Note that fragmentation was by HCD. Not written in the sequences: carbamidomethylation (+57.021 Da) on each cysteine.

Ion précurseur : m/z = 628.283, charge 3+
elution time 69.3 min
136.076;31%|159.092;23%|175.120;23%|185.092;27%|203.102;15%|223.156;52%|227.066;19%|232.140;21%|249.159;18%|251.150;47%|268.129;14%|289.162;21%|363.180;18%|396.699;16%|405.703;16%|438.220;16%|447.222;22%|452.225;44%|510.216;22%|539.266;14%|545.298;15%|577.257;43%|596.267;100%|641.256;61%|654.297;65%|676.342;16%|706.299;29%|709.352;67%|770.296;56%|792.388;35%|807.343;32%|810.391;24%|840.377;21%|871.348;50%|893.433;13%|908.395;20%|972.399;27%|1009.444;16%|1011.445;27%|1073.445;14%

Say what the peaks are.
y1 +R = 175.120, y2 +G = 232.140, y3 +M = 363.180, y4 +M(ox) = 510.216, y5 +M = 641.256, y6 +E = 770.296, y7 +T = 871.348, y8 +T = 972.399, y9 +T = 1073.445, b2 +HI = 251.150, b5 +SEE = 596.267, b6 +L = 709.352, b7 +T = 810.391, b7^2 = 405.703, y5-CH4SO = 577.257, y6-CH4SO = 706.299, y7-CH4SO = 807.343, y8-CH4SO = 908.395, y9-CH4SO = 1009.444, b7-H2O = 792.388, b7-H2O^2 = 396.699, b8-H2O = 893.433, b8-H2O^2 = 447.222, a2 = 223.156, internal-TT-H2O = 185.092, internal-TT = 203.102

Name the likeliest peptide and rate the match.
#1 HISEELTTTTEMM(ox)MGR (0.90)
#2 HISEELTTTTEMMM(ox)GR (0.05)
Same sequence; the site is what is uncertain.

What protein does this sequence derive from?
Beta-parvin (PARVB, Q9HBI1), residues 221 to 236.